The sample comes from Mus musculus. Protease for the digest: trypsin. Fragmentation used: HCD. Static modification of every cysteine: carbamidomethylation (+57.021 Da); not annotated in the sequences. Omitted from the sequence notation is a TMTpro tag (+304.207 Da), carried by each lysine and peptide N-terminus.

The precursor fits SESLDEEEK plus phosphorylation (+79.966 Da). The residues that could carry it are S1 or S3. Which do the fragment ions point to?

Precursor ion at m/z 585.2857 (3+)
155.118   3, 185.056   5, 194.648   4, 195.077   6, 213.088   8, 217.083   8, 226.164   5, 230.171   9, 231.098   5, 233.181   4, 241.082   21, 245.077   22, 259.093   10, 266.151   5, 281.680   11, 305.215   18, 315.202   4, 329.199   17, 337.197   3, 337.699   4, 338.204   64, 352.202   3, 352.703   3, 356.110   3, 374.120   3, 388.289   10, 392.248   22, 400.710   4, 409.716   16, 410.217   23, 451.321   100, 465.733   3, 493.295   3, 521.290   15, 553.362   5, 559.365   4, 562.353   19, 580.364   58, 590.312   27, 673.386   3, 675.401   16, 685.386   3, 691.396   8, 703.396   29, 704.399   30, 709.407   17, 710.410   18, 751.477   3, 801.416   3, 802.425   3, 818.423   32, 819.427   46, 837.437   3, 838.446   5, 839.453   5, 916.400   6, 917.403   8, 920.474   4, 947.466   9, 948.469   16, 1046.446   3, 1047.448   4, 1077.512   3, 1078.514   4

The modification lies on S3, hence SES[Phospho]LDEEEK. Putting the modification on S3 matches b1 at 392.248 and b2 at 521.290; putting it on S1 does not.

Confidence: 0.99
Explained peaks: 217.083 is internal DE-CO, 226.164 is y1++, 231.098 is internal EE-CO, 241.082 is internal EE-H2O, 245.077 is internal DE, 259.093 is internal EE, 281.680 is y2-H2O++, 305.215 is tag ion, 356.110 is internal DEE-H2O, 374.120 is internal DEE, 392.248 is b1, 451.321 is y1, 493.295 is a2, 521.290 is b2, 562.353 is y2-H2O, 580.364 is y2, 590.312 is b3-H3PO4, 691.396 is y3-H2O, 703.396 is b4-H3PO4, 709.407 is y3, 818.423 is b5-H3PO4, 838.446 is y4, 839.453 is y4 isotope, 916.400 is b5, 947.466 is b6-H3PO4